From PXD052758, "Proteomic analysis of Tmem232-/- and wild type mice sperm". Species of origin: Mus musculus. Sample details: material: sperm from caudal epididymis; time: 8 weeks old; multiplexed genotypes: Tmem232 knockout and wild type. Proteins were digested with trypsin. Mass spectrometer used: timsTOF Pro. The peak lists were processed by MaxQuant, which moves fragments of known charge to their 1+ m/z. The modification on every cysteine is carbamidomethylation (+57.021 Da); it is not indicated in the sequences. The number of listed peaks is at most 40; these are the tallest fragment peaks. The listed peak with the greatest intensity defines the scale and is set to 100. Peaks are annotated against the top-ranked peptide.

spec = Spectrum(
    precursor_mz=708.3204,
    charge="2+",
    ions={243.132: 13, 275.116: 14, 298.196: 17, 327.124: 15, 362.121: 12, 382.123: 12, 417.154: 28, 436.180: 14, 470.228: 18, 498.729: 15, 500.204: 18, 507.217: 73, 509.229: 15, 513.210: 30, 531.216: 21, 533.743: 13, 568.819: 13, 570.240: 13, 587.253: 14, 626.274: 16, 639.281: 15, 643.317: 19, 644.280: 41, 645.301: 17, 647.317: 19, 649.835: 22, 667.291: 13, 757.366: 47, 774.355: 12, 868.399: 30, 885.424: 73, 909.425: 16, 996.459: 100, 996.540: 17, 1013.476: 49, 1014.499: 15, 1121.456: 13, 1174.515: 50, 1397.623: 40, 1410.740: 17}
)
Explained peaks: 436.180 y3 +ECK; 507.217 y4 +A; 644.280 y5 +H; 757.366 y6 +I; 885.424 y7 +Q; 1013.476 y8 +Q; 587.253 y9++ +C; 243.132 b2 +EL; 531.216 b4 +CQ; 909.425 b7 +QIH; 626.274 y5-H2O; 868.399 y7-NH3; 996.459 y8-NH3; 498.729 y8-NH3++; 513.210 b4-H2O; 417.154 int. CQQ
Possible identities:
- ELCQQIHAECK, probability 0.99
Mods: only the fixed ones
Chemical formula: C57H94N18O20S2
Precursor error: -5.0 ppm
Cleavages seen: 7 of 10
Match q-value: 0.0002
Source protein: ATP-dependent RNA helicase DDX42 (Ddx42, Q810A7)
Residues the ladder does not order: E1-L2, E9-K11